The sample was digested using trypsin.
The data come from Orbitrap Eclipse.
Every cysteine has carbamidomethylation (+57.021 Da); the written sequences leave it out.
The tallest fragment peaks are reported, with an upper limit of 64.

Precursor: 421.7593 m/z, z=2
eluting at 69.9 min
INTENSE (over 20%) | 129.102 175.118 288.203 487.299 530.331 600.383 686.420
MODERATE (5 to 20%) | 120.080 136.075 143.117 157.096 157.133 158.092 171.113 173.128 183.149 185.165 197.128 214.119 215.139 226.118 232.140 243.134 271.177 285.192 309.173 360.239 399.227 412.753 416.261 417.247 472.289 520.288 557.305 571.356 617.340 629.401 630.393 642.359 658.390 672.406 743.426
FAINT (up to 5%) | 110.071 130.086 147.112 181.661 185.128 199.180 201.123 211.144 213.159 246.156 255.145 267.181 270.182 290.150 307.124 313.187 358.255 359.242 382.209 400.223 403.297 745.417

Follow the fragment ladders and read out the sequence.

Precursor m/z 421.7593 at 2+ works out to 841.504 Da neutral mass.

y series, C-terminal end first, starting from the mass of water plus a proton (19.018):
y1 175.118: +156.100 = R
y2 288.203: +113.085 = L/I
y3 417.247: +129.044 = E
y4 530.331: +113.084 = L/I
y5 629.401: +99.070 = V
y6 686.420: +57.019 = G
Delta mass, final y ion to intact peptide (MH+): 156.09 = tentatively R, or G + V, order unknown

We read the b series from the N-terminus, starting from a proton (1.007):
b(n) 157.096: +156.089 = tentatively R, or G + V, order unknown
b(n) 214.119: +57.023 = G
b(n) 313.187: +99.068 = V

Together the steps give (156.089 Da)GVLELR, with each open stretch written as its mass. L = Leu or Ile.

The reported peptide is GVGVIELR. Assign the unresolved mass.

GV accounts for the 156.089 gap (calc. 156.090).
Calculated mass 841.502 Da; observed 841.504 Da.

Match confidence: 99%
Identified fragments:
129.102	a2
157.096	b2
158.092	y1-NH3
175.118	y1
185.165	VI-CO internal
213.159	VI internal
214.119	b3
215.139	IE-CO internal
243.134	IE internal
270.182	GVI internal
271.177	y2-NH3
285.192	a4
288.203	y2
313.187	b4
399.227	GVIE internal
400.223	y3-NH3
412.753	precursor-H2O^2+
417.247	y3
530.331	y4
629.401	y5
686.420	y6